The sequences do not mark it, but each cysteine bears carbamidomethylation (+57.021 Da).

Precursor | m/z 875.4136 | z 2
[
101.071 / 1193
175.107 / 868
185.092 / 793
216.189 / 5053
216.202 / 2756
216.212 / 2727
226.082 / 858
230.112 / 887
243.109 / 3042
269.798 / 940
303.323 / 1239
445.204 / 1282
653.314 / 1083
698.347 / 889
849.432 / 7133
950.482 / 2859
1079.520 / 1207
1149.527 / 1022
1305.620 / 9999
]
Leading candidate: TTQNPEETPTFDEIK (confidence 90%)
Modified residues: none
Elemental formula: C75H116N18O30
Calculated mass: 1748.8105 Da
Precursor error: +1.2 ppm
Bonds covered: 4 of 14
Ion assignments: Imm-Q 101.071 | a2 175.107 | b2-H2O 185.092 | TQ internal 230.112 | QN internal 243.109 | b4 445.204 | y11^2+ 653.314 | y7 849.432 | y8 950.482 | y9 1079.520 | y11 1305.620

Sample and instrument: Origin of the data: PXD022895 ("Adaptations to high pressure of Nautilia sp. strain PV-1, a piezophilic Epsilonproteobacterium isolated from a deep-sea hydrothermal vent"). The sample material stems from Nautilia sp. PV-1. Experimental condition: strain: PV-1; material: cells; genome: NZ_CP026530. Digestion: trypsin. Instrument of acquisition: Q Exactive HF.